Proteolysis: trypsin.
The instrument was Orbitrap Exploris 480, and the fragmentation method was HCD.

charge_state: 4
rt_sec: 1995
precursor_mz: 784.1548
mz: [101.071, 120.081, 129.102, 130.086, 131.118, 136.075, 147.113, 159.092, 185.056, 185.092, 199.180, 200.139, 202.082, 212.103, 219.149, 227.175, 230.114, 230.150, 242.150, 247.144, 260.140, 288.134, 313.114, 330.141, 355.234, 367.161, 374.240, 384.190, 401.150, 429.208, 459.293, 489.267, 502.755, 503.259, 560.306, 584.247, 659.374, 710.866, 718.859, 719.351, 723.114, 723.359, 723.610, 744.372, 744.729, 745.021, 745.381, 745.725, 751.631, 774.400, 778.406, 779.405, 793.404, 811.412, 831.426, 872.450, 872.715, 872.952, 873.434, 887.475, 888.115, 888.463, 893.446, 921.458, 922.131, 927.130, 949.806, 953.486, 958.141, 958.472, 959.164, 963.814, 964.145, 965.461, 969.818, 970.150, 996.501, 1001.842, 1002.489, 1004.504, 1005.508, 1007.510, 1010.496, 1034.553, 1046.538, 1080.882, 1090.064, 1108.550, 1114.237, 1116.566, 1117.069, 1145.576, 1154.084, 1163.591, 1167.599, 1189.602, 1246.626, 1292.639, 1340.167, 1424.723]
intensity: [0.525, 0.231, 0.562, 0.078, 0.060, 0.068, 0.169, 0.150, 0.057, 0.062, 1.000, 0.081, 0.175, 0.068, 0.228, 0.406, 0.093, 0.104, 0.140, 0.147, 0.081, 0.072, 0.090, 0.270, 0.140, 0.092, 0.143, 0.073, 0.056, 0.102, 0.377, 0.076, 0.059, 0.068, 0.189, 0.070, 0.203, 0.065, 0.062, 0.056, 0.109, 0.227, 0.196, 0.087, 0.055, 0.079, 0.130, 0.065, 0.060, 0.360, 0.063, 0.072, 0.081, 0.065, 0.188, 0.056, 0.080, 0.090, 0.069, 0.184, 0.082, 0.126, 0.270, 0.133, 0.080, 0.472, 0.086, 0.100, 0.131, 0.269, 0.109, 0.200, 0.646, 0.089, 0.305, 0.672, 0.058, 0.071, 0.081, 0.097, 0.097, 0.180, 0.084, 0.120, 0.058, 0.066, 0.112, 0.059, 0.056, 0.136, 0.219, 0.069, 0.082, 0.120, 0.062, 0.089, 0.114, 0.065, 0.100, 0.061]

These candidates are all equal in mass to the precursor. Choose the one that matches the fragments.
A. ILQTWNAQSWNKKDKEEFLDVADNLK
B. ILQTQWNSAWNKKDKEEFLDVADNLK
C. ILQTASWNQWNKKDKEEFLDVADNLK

A, sequence ILQTWNAQSWNKKDKEEFLDVADNLK. The b and y ion matches total 25 for A, 20 for B and 21 for C.

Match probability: 99%
Fragment ions:
147.113 y1 +K
374.240 y3 +NL
489.267 y4 +D
560.306 y5 +A
659.374 y6 +V
774.400 y7 +D
887.475 y8 +L
1034.553 y9 +F
1163.591 y10 +E
1292.639 y11 +E
710.866 y12++ +K
1046.538 y17++
1090.064 y18++ +S
1154.084 y19++ +Q
1189.602 y20++ +A
793.404 y20+++
1246.626 y21++ +N
831.426 y21+++
893.446 y22+++ +W
927.130 y23+++ +T
969.818 y24+++ +Q
1007.510 y25+++ +L
227.175 b2 +IL
355.234 b3 +Q
996.501 b25+++
129.102 y1-H2O
130.086 y1-NH3
1145.576 y10-H2O
199.180 a2
101.071 imm. Q
120.081 imm. F
159.092 imm. W
970.150 y24+++ M+1